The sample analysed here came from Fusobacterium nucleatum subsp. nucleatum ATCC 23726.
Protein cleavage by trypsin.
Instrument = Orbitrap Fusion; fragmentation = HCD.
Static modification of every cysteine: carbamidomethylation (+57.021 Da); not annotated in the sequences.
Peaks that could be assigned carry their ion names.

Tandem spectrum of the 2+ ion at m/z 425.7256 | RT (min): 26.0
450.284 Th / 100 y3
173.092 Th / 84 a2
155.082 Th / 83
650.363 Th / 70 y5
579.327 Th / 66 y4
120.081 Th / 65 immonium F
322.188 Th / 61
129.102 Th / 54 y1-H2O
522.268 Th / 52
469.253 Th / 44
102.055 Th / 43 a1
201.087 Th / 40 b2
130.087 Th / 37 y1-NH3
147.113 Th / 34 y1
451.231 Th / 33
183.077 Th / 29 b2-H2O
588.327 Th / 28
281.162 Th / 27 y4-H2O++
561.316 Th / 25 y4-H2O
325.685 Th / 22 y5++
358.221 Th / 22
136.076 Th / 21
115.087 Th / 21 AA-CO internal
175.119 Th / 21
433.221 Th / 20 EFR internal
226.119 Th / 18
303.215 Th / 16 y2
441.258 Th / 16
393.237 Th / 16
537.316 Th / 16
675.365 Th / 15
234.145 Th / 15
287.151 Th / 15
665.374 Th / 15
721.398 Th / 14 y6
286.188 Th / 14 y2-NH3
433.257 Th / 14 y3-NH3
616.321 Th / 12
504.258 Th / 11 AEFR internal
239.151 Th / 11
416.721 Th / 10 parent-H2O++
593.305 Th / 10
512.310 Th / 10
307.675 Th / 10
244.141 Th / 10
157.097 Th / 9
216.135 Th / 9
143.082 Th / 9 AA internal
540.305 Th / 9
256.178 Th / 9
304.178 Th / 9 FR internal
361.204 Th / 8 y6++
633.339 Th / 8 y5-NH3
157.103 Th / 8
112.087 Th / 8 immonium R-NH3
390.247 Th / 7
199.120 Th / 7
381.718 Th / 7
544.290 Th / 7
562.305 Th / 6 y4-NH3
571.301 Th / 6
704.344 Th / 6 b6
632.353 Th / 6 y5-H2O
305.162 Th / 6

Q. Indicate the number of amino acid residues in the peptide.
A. A total of 7 residues.

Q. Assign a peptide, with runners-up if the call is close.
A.
1. EAAEFRK (prob. 99%)